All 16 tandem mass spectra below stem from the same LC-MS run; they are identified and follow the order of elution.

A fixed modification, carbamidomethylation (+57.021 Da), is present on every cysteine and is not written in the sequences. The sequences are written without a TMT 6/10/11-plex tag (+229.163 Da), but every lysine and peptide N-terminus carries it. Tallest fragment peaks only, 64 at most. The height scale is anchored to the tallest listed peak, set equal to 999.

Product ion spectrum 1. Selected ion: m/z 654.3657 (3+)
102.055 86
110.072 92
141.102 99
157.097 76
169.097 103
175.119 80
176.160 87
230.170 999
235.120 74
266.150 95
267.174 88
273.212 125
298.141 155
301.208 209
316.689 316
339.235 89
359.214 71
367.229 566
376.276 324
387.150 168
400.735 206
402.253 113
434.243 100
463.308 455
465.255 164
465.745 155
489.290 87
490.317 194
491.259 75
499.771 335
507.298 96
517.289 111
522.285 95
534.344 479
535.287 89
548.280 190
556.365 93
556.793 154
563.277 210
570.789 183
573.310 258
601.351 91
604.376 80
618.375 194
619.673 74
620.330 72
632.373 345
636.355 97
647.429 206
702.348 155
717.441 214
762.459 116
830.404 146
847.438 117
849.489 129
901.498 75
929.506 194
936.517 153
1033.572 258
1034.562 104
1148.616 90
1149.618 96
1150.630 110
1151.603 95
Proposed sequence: ALVNM(ox)PGPSSESLGK
ID confidence: high
Intensity explained: 23%
Protein's organism: Homo sapiens
Order taken from the database: L2-G7, E11-G14
Marked peaks: 230.170 is intact tag, 376.276 is y1, 1033.572 is y8, 301.208 is b1, 936.517 is y7, 849.489 is y6, 273.212 is a1, 762.459 is y5, 517.289 is y8(2+), 102.055 is imm E

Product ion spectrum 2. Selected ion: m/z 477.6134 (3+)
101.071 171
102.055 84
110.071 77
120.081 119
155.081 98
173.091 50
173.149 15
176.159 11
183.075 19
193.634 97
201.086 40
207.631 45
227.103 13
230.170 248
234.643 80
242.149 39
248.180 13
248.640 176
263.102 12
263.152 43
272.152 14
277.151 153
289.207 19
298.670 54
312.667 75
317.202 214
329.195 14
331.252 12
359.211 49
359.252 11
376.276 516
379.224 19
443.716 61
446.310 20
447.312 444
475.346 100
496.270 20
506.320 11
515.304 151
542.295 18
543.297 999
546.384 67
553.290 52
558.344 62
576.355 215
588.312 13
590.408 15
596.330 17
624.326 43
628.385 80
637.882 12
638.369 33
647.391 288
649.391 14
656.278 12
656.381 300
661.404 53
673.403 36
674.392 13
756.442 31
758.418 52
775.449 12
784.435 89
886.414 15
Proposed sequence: SPELQAEAK
ID confidence: very high
Intensity explained: 71%
Protein's organism: Homo sapiens
Order taken from the database: P2-E3
Marked peaks: 543.297 is b3, 376.276 is y1, 447.312 is y2, 656.381 is b4, 647.391 is y4, 230.170 is intact tag, 576.355 is y3, 317.202 is b1, 101.071 is imm Q, 515.304 is a3, 784.435 is b5, 102.055 is imm E, 628.385 is a4, 558.344 is y3-H2O, 758.418 is y5-NH3, 173.091 is internal AE-CO, 201.086 is internal AE, 242.149 is internal LQ, 638.369 is b4-H2O, 756.442 is a5, 183.075 is internal AE-H2O, 379.224 is y5-H2O(2+), 289.207 is a1, 227.103 is internal PE, 775.449 is y5, 359.252 is y1-NH3
Probably mixed in: EHGAFDAVK [z=3] - 475.346 is y2, 496.270 is b2, 546.384 is y3, 553.290 is b3, 624.326 is b4, 661.404 is y4

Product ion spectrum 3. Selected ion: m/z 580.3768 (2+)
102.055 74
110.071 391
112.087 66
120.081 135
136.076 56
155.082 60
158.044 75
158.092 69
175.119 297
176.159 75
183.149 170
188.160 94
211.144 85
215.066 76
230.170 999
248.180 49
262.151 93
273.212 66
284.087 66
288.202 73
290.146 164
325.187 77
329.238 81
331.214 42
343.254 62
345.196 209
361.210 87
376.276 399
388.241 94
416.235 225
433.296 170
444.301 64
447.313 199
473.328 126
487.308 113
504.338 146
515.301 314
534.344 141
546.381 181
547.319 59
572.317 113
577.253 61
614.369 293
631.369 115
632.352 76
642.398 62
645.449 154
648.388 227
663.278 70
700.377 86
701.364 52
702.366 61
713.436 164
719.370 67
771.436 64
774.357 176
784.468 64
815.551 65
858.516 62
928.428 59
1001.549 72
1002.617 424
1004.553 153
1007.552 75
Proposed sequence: DAVVVAK
ID confidence: very high
Intensity explained: 39%
Protein's organism: Homo sapiens
Order taken from the database: none
Marked peaks: 230.170 is intact tag, 376.276 is y1, 515.301 is b3, 614.369 is b4, 416.235 is b2, 345.196 is b1, 447.313 is y2, 546.381 is y3, 713.436 is b5, 645.449 is y4, 487.308 is a3, 388.241 is a2, 815.551 is y6, 784.468 is b6

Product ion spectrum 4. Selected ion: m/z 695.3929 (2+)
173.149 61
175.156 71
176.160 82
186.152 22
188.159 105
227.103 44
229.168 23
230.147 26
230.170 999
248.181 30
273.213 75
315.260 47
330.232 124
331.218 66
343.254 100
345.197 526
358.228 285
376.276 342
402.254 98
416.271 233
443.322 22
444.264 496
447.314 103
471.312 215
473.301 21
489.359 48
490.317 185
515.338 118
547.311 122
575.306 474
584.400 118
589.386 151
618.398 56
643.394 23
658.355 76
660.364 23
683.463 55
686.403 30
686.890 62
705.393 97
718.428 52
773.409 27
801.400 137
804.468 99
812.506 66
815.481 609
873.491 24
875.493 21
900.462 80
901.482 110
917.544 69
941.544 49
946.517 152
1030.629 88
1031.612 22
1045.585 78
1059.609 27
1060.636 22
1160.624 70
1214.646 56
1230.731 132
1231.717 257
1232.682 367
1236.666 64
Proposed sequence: DVMPEVNK
ID confidence: very high
Intensity explained: 55%
Protein's organism: Homo sapiens
Order taken from the database: none
Marked peaks: 230.170 is intact tag, 815.481 is y5, 345.197 is b1, 444.264 is b2, 575.306 is b3, 376.276 is y1, 416.271 is a2, 490.317 is y2, 946.517 is y6, 589.386 is y3, 801.400 is b5, 547.311 is a3, 900.462 is b6, 1045.585 is y7, 718.428 is y4, 227.103 is internal PE, 773.409 is a5
Probably mixed in: QIIVEEAK [z=2] - 447.314 is y2, 471.312 is b2, 584.400 is b3, 683.463 is b4, 705.393 is y4, 804.468 is y5, 812.506 is b5, 917.544 is y6, 941.544 is b6, 1030.629 is y7

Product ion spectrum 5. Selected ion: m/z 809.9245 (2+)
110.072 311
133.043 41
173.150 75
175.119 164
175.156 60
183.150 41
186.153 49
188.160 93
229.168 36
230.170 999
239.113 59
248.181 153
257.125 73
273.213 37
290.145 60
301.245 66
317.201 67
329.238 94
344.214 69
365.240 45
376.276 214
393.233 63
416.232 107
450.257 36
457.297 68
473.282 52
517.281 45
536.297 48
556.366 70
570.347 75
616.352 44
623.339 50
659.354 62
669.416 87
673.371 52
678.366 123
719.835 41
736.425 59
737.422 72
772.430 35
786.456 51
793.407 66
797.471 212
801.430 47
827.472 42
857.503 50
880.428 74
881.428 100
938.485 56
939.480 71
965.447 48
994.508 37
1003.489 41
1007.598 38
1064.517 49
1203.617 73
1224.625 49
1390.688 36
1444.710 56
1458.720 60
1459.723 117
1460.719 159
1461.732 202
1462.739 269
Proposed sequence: ADTVGLACEAINR
ID confidence: high
Intensity explained: 30%
Protein's organism: Homo sapiens
Order taken from the database: A1-D2, C8-E9, A10-N12
Marked peaks: 230.170 is intact tag, 175.119 is y1, 416.232 is b2, 1203.617 is y11, 1444.710 is b12, 673.371 is b5, 473.282 is y4, 786.456 is b6, 857.503 is b7, 517.281 is b3, 616.352 is b4, 1003.489 is y9, 133.043 is imm C(cam), 273.213 is a1
Probably mixed in: YGLDSDLSCK [z=2] - 376.276 is y1, 450.257 is b2, 623.339 is y3, 678.366 is b4, 736.425 is y4, 880.428 is b6, 938.485 is y6

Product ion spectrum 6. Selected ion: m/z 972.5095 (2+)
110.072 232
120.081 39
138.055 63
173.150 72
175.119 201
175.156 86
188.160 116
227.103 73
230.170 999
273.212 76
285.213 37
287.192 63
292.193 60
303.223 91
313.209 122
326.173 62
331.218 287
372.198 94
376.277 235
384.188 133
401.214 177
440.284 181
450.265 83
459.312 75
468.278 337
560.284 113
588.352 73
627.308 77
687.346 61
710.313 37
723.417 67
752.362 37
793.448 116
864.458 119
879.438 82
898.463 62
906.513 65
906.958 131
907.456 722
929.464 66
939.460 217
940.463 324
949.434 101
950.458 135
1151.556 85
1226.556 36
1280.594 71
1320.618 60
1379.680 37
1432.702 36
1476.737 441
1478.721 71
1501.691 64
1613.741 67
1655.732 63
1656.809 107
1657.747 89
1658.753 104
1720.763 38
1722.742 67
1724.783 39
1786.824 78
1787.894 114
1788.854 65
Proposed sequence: THPVEIFYTPEPER
ID confidence: very high
Intensity explained: 42%
Protein's organism: Homo sapiens
Order taken from the database: V4-E5, I6-T9, P10-E11, P12-E13
Marked peaks: 230.170 is intact tag, 1476.737 is y12, 468.278 is b2, 331.218 is b1, 110.072 is imm H, 175.119 is y1, 440.284 is a2, 401.214 is y3, 384.188 is y3-NH3, 793.448 is b5, 303.223 is a1, 450.265 is b2-H2O, 627.308 is y5, 326.173 is internal PVE, 120.081 is imm F, 1379.680 is y11

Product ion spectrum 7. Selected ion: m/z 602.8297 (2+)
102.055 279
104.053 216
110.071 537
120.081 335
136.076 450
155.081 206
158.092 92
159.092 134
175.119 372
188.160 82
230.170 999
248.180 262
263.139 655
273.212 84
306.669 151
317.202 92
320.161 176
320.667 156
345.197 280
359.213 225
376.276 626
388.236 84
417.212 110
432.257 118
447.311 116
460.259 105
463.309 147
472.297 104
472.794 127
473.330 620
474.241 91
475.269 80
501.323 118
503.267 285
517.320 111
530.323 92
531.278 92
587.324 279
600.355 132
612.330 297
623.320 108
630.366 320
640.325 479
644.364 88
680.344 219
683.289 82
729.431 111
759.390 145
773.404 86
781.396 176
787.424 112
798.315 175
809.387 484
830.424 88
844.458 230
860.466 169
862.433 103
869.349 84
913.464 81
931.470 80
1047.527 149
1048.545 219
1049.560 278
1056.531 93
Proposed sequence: DWLEGTVR
ID confidence: high
Intensity explained: 22%
Protein's organism: Homo sapiens
Order taken from the database: none
Marked peaks: 230.170 is intact tag, 175.119 is y1, 345.197 is b1, 102.055 is imm E, 860.466 is y7, 159.092 is imm W, 432.257 is y4, 317.202 is a1, 158.092 is y1-NH3, 531.278 is b2, 644.364 is b3, 830.424 is b5, 773.404 is b4, 913.464 is b6-H2O, 931.470 is b6

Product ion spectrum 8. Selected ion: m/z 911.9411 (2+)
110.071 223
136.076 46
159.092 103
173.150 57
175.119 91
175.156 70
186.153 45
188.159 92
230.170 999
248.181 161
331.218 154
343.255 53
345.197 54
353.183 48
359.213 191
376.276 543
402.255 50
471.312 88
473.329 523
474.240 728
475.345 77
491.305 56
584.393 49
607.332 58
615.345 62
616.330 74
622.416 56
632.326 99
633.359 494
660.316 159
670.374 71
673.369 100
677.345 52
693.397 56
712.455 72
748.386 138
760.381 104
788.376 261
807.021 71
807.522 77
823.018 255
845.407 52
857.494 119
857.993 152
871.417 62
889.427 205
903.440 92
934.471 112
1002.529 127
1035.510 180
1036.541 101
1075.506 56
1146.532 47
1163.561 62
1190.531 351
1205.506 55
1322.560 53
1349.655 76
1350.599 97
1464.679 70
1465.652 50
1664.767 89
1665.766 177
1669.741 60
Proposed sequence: EDWQTWDCPK
ID confidence: very high
Intensity explained: 63%
Protein's organism: Homo sapiens
Order taken from the database: none
Marked peaks: 230.170 is intact tag, 474.240 is b2, 376.276 is y1, 473.329 is y2, 633.359 is y3, 1190.531 is b7, 788.376 is b4, 889.427 is b5, 359.213 is b1, 1035.510 is y6, 660.316 is b3, 331.218 is a1, 748.386 is y4, 934.471 is y5, 760.381 is a4, 159.092 is imm W, 632.326 is a3, 903.440 is parent-NH3(2+), 1349.655 is y8, 616.330 is y3-NH3, 1464.679 is y9, 615.345 is y3-H2O, 871.417 is b5-H2O, 1075.506 is b6

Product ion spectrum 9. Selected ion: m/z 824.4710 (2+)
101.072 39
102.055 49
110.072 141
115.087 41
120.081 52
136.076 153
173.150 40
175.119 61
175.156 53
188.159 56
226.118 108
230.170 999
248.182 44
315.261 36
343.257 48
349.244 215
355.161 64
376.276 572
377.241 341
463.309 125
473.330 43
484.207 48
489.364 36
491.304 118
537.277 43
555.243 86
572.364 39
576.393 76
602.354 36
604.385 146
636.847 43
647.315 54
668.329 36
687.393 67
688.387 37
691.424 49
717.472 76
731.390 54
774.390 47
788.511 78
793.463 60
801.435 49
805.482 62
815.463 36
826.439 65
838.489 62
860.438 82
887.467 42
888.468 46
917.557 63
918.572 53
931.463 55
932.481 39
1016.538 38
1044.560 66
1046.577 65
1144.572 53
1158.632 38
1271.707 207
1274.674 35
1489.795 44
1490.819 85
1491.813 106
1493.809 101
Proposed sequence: FPQEEAIIDK
ID confidence: very high
Intensity explained: 60%
Protein's organism: Homo sapiens
Order taken from the database: P2-Q3
Marked peaks: 230.170 is intact tag, 376.276 is y1, 377.241 is b1, 349.244 is a1, 1271.707 is y9, 604.385 is y3, 491.304 is y2, 555.243 is internal PQEEA, 860.438 is b5, 788.511 is y5, 717.472 is y4, 1044.560 is b7, 1046.577 is y7, 355.161 is internal PQE, 917.557 is y6, 931.463 is b6, 731.390 is b4, 120.081 is imm F, 102.055 is imm E, 484.207 is internal PQEE, 101.072 is imm Q, 668.329 is internal PQEEAI, 602.354 is b3, 815.463 is parent-H2O(2+)

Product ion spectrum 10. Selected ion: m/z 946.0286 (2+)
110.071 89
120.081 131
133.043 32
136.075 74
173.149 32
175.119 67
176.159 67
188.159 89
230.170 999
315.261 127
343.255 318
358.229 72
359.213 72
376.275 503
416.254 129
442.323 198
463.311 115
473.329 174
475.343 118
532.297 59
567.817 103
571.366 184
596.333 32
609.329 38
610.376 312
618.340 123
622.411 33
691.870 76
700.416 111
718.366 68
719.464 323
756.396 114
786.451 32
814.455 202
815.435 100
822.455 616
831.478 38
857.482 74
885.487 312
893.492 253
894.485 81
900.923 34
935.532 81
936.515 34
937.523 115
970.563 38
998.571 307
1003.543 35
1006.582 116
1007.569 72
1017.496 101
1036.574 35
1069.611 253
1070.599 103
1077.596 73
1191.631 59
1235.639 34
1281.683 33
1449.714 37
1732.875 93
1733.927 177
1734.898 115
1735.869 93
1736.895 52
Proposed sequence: LVEENALAPDFSK
ID confidence: very high
Intensity explained: 60%
Protein's organism: Homo sapiens
Order taken from the database: P9-D10
Marked peaks: 230.170 is intact tag, 822.455 is y5, 376.275 is y1, 343.255 is b1, 610.376 is y3, 885.487 is b6, 998.571 is b7, 893.492 is y6, 1069.611 is b8, 814.455 is b5, 442.323 is b2, 571.366 is b3, 120.081 is imm F, 315.261 is a1, 1006.582 is y7, 463.311 is y2, 937.523 is parent-NH3(2+), 700.416 is b4, 1281.683 is b10, 786.451 is a5, 596.333 is y9(2+)

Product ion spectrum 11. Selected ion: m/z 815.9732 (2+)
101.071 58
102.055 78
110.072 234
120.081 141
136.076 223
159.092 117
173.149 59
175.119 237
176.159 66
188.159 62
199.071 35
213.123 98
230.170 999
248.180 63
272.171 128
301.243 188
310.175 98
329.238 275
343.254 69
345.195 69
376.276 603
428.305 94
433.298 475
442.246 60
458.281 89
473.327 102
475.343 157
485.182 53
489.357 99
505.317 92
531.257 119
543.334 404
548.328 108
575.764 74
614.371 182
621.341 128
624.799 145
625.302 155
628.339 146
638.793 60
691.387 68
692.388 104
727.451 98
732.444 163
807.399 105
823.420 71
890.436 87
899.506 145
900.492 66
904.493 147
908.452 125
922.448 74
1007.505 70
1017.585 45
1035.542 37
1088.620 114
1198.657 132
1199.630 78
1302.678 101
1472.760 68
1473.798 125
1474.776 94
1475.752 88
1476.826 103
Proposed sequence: IAEALLSDLPGFR
ID confidence: high
Intensity explained: 29%
Protein's organism: Homo sapiens
Order taken from the database: A2-E3, L6-F12
Marked peaks: 230.170 is intact tag, 543.334 is b3, 175.119 is y1, 614.371 is b4, 904.493 is y8, 120.081 is imm F, 1088.620 is y10, 727.451 is b5, 102.055 is imm E, 1199.630 is y11-H2O, 343.254 is b1, 1017.585 is y9

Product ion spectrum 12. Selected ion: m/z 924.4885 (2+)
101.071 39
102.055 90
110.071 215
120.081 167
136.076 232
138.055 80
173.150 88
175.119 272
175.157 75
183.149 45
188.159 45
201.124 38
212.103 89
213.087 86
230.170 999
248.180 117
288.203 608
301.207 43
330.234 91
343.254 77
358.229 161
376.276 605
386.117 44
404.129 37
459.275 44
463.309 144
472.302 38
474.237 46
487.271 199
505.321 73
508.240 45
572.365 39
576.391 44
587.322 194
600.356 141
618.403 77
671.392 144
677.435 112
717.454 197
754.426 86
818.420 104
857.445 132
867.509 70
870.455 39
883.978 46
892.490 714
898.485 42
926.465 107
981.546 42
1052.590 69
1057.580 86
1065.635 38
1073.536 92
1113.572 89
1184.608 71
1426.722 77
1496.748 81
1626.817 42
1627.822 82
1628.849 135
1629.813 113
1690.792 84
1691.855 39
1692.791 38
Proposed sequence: QELAM(ox)LNAVTEDLR
ID confidence: very high
Intensity explained: 45%
Protein's organism: Homo sapiens
Order taken from the database: M5-D12
Marked peaks: 230.170 is intact tag, 892.490 is parent-CH4SO(2+), 288.203 is y2, 175.119 is y1, 487.271 is b2, 358.229 is b1, 671.392 is b4, 600.356 is b3, 330.234 is a1, 102.055 is imm E, 754.426 is b5-CH4SO, 867.509 is b6-CH4SO, 1052.590 is b8-CH4SO, 459.275 is a2, 572.365 is a3, 101.071 is imm Q

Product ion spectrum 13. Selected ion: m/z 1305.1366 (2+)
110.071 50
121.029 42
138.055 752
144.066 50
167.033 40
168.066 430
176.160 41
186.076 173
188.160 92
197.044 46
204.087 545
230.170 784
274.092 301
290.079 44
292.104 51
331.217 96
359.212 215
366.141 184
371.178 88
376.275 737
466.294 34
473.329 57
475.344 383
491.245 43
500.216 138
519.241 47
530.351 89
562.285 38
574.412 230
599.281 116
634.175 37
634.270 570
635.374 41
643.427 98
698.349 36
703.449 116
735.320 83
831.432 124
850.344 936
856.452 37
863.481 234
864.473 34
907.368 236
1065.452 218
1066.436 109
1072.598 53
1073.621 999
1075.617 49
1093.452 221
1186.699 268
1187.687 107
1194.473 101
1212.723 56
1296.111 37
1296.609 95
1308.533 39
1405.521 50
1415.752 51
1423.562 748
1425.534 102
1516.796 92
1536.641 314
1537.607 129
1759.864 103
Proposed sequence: ECDTDGWTNDIPICEVVK
ID confidence: very high
Intensity explained: 66%
Protein's organism: Homo sapiens
Order taken from the database: P12-I13
Marked peaks: 1073.621 is y7, 850.344 is b5, 230.170 is intact tag, 1423.562 is b10, 376.275 is y1, 634.270 is b3, 475.344 is y2, 1536.641 is b11, 1186.699 is y8, 907.368 is b6, 863.481 is y5, 574.412 is y3, 1093.452 is b7, 1065.452 is a7, 359.212 is b1, 500.216 is internal PICE, 703.449 is y4, 599.281 is internal PICEV, 1194.473 is b8, 331.217 is a1, 1296.609 is parent-NH3(2+), 1516.796 is y11, 735.320 is b4, 1415.752 is y10, 519.241 is b2, 290.079 is internal CE, 491.245 is a2, 1308.533 is b9, 1296.111 is parent-H2O(2+), 698.349 is internal PICEVV

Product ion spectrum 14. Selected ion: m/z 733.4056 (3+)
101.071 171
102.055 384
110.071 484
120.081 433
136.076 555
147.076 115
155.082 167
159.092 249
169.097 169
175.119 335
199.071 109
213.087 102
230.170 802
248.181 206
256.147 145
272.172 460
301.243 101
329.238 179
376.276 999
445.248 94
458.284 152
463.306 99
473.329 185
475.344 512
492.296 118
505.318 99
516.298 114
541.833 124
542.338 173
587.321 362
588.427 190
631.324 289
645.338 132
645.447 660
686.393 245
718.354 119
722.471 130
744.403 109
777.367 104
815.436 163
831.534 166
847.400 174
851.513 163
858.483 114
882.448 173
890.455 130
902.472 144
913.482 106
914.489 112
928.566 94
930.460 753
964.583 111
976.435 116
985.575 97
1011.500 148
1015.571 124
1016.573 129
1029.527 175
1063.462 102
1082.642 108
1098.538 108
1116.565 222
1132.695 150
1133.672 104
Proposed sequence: VEEVEDVSPGPWGLVK
ID confidence: very high
Intensity explained: 50%
Protein's organism: Homo sapiens
Order taken from the database: P9-G10
Marked peaks: 376.276 is y1, 230.170 is intact tag, 930.460 is b6, 645.447 is y4, 475.344 is y2, 102.055 is imm E, 587.321 is b3, 159.092 is imm W, 686.393 is b4, 1116.565 is b8, 588.427 is y3, 329.238 is b1, 1029.527 is b7, 155.082 is internal PG, 831.534 is y5, 815.436 is b5, 458.284 is b2, 902.472 is a6, 541.833 is y8(2+), 1082.642 is y8, 1098.538 is b8-H2O, 301.243 is a1, 928.566 is y6

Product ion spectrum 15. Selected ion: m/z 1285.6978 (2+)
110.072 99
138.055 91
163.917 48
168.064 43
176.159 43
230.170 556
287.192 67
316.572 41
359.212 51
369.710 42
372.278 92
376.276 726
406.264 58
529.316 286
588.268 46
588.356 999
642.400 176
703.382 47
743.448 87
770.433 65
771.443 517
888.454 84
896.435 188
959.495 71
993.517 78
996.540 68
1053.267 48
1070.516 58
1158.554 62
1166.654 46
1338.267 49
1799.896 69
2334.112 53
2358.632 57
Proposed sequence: GLELEPGAGLFVAQAGGADPDK
ID confidence: very high
Intensity explained: 76%
Protein's organism: Homo sapiens
Order taken from the database: L2-E3, P6-A8, G9-L10, F11-Q14, G16-A18, P20-D21
Marked peaks: 588.356 is y3, 376.276 is y1, 230.170 is intact tag, 771.443 is b5, 529.316 is b3, 642.400 is b4, 372.278 is a2, 743.448 is a5, 888.454 is y7, 959.495 is y8, 996.540 is b8, 287.192 is b1, 1070.516 is y9-NH3, 703.382 is y4, 1166.654 is b10

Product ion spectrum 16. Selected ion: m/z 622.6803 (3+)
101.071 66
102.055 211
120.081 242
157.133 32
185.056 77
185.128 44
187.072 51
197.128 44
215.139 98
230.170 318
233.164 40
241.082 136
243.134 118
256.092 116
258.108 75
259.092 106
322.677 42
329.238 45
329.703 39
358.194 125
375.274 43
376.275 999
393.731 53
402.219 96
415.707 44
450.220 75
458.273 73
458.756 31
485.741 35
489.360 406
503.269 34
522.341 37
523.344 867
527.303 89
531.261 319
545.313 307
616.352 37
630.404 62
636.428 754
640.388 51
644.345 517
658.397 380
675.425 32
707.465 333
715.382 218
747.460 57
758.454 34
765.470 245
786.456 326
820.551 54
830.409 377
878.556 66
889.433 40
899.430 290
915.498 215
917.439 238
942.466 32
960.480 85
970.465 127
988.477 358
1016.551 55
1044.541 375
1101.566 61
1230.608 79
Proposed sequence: GDELADSALEIFK
ID confidence: very high
Intensity explained: 63%
Protein's organism: Homo sapiens
Order taken from the database: G1-D2
Marked peaks: 376.275 is y1, 523.344 is y2, 636.428 is y3, 644.345 is b4, 830.409 is b6, 988.477 is b8, 531.261 is b3, 230.170 is intact tag, 899.430 is b7-H2O, 765.470 is y4, 120.081 is imm F, 917.439 is b7, 715.382 is b5, 102.055 is imm E, 970.465 is b8-H2O, 243.134 is internal EL, 215.139 is internal EL-CO, 402.219 is b2, 960.480 is a8, 1230.608 is b10, 878.556 is y5, 1101.566 is b9, 747.460 is y4-H2O, 187.072 is internal AD, 185.128 is internal LA, 616.352 is a4, 503.269 is a3, 157.133 is internal LA-CO
Probably mixed in: VESLQEEIAFLK [z=3] - 489.360 is y2, 545.313 is b3, 658.397 is b4, 707.465 is y4, 786.456 is b5, 820.551 is y5, 915.498 is b6, 1044.541 is b7

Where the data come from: The sample was obtained from Homo sapiens. Synovial tissue lysed in SDT buffer (SDS, Tris, DTT), trypsin digestion, TMT labelling, high pH reversed-phase fractionation into fractions, LC-MS/MS on Q Exactive. Conditions of this sample: run type: fraction series; material: synovial tissue; mixed groups: rheumatoid arthritis pools and osteoarthritis pools; extract: high pH reversed-phase peptide fraction. Proteins were subjected to digestion with trypsin. Fragmentation: HCD; instrument: Q Exactive.